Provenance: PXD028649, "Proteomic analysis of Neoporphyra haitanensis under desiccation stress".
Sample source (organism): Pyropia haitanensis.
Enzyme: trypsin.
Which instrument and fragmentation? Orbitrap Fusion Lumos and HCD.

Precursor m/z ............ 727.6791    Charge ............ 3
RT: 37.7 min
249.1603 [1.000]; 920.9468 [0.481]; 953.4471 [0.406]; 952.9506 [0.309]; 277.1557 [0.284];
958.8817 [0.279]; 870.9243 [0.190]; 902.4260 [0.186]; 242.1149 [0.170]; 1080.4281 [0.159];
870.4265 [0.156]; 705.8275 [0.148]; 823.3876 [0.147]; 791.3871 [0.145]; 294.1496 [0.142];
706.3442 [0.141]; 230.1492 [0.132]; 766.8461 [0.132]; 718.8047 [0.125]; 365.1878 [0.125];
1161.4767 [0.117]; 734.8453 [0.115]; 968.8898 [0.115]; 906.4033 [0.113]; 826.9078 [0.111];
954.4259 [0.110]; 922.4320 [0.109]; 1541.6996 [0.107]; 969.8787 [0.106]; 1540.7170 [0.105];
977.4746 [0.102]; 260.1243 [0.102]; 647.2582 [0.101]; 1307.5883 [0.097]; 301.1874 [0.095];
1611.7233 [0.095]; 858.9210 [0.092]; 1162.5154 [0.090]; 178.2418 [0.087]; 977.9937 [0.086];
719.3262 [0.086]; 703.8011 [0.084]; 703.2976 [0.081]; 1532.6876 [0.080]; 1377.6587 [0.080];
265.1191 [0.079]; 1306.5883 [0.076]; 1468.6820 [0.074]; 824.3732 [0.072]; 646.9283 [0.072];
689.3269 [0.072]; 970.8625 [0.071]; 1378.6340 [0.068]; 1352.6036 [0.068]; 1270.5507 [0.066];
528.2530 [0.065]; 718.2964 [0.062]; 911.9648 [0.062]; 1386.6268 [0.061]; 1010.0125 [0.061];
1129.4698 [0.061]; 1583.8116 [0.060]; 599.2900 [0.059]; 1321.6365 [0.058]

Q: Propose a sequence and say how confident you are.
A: YLTSALFDEQREEAYAM[Oxidation]K, 99%

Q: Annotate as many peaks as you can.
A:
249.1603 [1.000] a2; 920.9468 [0.481] y16-CH4SO²⁺; 953.4471 [0.406] y16²⁺ 13C; 952.9506 [0.309] y16²⁺; 277.1557 [0.284] b2;
958.8817 [0.279] ?; 870.9243 [0.190] y15-CH4SO²⁺ 13C; 902.4260 [0.186] y15²⁺; 242.1149 [0.170] internal TSA-H2O; 1080.4281 [0.159] ?;
870.4265 [0.156] y15-CH4SO²⁺; 705.8275 [0.148] ?; 823.3876 [0.147] y13²⁺; 791.3871 [0.145] y13-CH4SO²⁺; 294.1496 [0.142] y2;
706.3442 [0.141] ?; 230.1492 [0.132] ?; 766.8461 [0.132] y12²⁺; 718.8047 [0.125] ?; 365.1878 [0.125] y3;
1161.4767 [0.117] ?; 734.8453 [0.115] y12-CH4SO²⁺; 968.8898 [0.115] ?; 906.4033 [0.113] ?; 826.9078 [0.111] y14-CH4SO²⁺;
954.4259 [0.110] ?; 922.4320 [0.109] ?; 1541.6996 [0.107] ?; 969.8787 [0.106] ?; 1540.7170 [0.105] ?;
977.4746 [0.102] ?; 260.1243 [0.102] internal TSA; 647.2582 [0.101] ?; 1307.5883 [0.097] ?; 301.1874 [0.095] y3-CH4SO;
1611.7233 [0.095] ?; 858.9210 [0.092] y14²⁺; 1162.5154 [0.090] ?; 178.2418 [0.087] ?; 977.9937 [0.086] ?;
719.3262 [0.086] ?; 703.8011 [0.084] ?; 703.2976 [0.081] ?; 1532.6876 [0.080] y12; 1377.6587 [0.080] ?;
265.1191 [0.079] ?; 1306.5883 [0.076] ?; 1468.6820 [0.074] y12-CH4SO; 824.3732 [0.072] ?; 646.9283 [0.072] ?;
689.3269 [0.072] ?; 970.8625 [0.071] ?; 1378.6340 [0.068] ?; 1352.6036 [0.068] ?; 1270.5507 [0.066] ?;
528.2530 [0.065] y4; 718.2964 [0.062] ?; 911.9648 [0.062] ?; 1386.6268 [0.061] ?; 1010.0125 [0.061] ?;
1129.4698 [0.061] ?; 1583.8116 [0.060] ?; 599.2900 [0.059] y5; 1321.6365 [0.058] ?

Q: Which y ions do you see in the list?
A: y2, y3, y4, y5, y12, y13, y14, y15 and y16.